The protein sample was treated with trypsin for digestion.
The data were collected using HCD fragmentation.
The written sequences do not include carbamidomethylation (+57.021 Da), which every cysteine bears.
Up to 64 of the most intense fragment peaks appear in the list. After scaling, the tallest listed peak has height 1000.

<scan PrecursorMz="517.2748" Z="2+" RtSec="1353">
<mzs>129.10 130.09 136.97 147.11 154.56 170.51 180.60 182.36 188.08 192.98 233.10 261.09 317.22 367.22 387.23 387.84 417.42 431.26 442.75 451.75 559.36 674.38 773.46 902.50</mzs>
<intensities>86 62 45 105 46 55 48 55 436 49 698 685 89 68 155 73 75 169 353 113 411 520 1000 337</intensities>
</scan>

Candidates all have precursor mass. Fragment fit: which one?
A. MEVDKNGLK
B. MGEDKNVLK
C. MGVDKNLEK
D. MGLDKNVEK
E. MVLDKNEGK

Selected: A, MEVDKNGLK. A count of matched b and y ions gives 10 for A, 3 for B, 3 for C, 3 for D and 3 for E.

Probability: 0.99
Labelled peaks: 773.46 -> y7+ | 233.10 -> a2+ | 261.09 -> b2+ | 674.38 -> y6+ | 559.36 -> y5+ | 442.75 -> y8-H2O++ | 902.50 -> y8+ | 431.26 -> y4+ | 387.23 -> y7++ | 451.75 -> y8++ | 147.11 -> y1+ | 317.22 -> y3+ | 129.10 -> y1-H2O+ | 130.09 -> y1-NH3+